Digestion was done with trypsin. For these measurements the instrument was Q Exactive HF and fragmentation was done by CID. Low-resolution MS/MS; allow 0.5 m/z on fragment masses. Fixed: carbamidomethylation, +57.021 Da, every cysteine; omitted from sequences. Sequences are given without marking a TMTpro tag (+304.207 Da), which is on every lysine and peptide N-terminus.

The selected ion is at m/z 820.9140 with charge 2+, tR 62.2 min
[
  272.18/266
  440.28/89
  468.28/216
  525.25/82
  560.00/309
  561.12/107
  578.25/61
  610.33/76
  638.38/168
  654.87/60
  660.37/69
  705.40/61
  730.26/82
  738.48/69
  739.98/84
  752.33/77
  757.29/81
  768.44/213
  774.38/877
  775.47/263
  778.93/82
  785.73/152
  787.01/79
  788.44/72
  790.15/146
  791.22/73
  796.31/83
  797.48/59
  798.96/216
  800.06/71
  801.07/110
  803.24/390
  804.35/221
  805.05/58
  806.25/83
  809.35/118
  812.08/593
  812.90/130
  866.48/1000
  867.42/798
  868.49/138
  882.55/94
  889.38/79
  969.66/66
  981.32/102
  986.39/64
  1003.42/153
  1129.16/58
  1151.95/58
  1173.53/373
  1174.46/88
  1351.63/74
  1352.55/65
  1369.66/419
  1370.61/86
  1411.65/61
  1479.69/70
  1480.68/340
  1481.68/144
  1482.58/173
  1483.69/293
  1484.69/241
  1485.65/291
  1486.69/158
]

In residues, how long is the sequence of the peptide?
Residues: 12.

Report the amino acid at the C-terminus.
Arginine (R)

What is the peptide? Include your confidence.
YGINDNGTTEPR
Chance of being right: 0.99
Runners-up: none found

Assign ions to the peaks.
- y2, 272.18
- a1, 440.28
- b1, 468.28
- b2, 525.25
- y11-H2O^2, 578.25
- a3, 610.33
- b3, 638.38
- y6, 660.37
- b4, 752.33
- y7-NH3, 757.29
- y7, 774.38
- y7+i, 775.47
- prec-H2O^2, 812.08
- y8, 889.38
- y9-NH3, 986.39
- y9, 1003.42
- y11, 1173.53
- y11+i, 1174.46
- b10-H2O, 1351.63
- b10, 1369.66
- b10+i, 1370.61

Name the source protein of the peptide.
DNA-directed RNA polymerase III subunit RPC1 (POLR3A, O14802), residues 987 to 998.